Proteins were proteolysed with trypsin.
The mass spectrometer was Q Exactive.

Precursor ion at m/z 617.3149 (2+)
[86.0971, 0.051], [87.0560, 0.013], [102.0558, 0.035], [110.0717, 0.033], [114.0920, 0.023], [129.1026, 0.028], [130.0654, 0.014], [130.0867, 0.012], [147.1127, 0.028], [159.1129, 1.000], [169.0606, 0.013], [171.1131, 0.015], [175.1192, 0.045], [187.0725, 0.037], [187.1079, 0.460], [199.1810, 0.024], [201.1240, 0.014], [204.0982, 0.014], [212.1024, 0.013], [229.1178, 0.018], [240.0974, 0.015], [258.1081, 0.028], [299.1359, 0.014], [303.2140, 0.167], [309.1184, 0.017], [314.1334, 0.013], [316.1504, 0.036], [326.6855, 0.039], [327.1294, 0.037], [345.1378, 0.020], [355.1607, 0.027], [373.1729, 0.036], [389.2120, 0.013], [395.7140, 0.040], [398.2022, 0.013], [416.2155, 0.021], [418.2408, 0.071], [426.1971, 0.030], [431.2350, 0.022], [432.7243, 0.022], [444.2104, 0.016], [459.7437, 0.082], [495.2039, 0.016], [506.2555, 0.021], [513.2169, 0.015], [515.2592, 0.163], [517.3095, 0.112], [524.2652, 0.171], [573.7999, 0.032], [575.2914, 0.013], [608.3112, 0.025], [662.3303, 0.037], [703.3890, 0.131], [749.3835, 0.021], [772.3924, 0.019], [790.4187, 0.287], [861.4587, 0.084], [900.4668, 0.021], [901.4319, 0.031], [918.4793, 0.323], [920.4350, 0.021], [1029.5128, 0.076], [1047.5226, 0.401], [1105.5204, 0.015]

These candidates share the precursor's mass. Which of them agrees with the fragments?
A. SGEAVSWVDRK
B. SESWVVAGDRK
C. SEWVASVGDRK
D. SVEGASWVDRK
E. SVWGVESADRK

D.

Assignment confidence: firm
Fragment ions:
  102.0558 imm E
  129.1026 y1-H2O+
  130.0867 y1-NH3+
  147.1127 y1+
  159.1129 a2+
  169.0606 int(EG-H2O)
  187.0725 int(EG)
  187.1079 b2+
  201.1240 int(VE-CO)
  229.1178 int(VE)
  240.0974 int(EGA-H2O)
  258.1081 int(EGA)
  303.2140 y2+
  316.1504 b3+
  345.1378 int(EGAS)
  355.1607 b4-H2O+
  373.1729 b4+
  395.7140 y6++
  416.2155 a5+
  418.2408 y3+
  426.1971 b5-H2O+
  431.2350 y7++
  444.2104 b5+
  459.7437 y8++
  515.2592 y9-H2O++
  517.3095 y4+
  524.2652 y9++
  573.7999 y10++
  608.3112 precursor-H2O++
  703.3890 y5+
  790.4187 y6+
  861.4587 y7+
  900.4668 y8-H2O+
  918.4793 y8+
  1029.5128 y9-H2O+
  1047.5226 y9+